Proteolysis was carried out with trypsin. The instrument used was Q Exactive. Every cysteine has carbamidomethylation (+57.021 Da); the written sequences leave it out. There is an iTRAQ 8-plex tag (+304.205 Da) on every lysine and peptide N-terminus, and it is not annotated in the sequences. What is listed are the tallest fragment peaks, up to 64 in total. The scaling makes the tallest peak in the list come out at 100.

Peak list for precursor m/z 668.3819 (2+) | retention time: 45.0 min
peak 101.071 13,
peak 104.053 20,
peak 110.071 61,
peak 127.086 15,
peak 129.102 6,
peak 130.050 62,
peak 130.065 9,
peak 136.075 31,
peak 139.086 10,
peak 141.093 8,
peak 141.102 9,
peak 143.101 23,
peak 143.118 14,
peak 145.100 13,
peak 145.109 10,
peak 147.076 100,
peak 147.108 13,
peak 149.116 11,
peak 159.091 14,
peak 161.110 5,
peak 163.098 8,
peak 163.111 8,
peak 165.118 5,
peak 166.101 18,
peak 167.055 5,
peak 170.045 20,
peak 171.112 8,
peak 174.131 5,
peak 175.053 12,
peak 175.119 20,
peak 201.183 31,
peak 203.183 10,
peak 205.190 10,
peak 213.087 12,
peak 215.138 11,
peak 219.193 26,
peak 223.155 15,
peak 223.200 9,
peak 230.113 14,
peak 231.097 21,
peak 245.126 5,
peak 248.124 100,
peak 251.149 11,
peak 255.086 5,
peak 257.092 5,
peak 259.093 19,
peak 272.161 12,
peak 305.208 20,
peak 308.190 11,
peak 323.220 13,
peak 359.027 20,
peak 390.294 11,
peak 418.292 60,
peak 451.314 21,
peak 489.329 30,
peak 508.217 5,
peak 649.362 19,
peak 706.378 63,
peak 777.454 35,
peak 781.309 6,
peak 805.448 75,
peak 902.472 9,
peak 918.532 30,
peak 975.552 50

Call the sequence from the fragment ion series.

For the precursor at m/z 668.3819 in charge state 2+, the neutral mass is 1334.749 Da.

The b ions, taken from the N-terminus, build up from a proton (1.007):
b1 418.292: +417.285 = L/I with the terminal +304.21
b2 489.329: +71.037 = A
b3 649.362: +160.033 = C(+57.02)
b4 706.378: +57.016 = G
b5 805.448: +99.070 = V
b6 918.532: +113.084 = L/I
b7 975.552: +57.020 = G
From the end of the b ladder to the whole peptide (MH+, less water): 342.19 = a gap (could be R + W, in either order)

From these steps alone: LACGVLG[gap 342.19]. L is written for L/I.

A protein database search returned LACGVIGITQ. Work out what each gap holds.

Gap 342.19 -> ITQ (342.190)
The peptide's calculated mass is 1334.753 Da.

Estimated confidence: 99%
Annotation: 147.076 [y1]; 248.124 [y2]; 805.448 [b5]; 706.378 [b4]; 130.050 [y1-17]; 418.292 [b1]; 975.552 [b7]; 777.454 [a5]; 489.329 [b2]; 918.532 [b6]; 231.097 [y2-17]; 305.208 [cleaved tag]; 649.362 [b3]; 143.118 [IG-28 internal]; 230.113 [y2-18]; 101.071 [imm. Q]; 272.161 [GIT internal]; 215.138 [IT internal]; 390.294 [a1]; 171.112 [IG internal]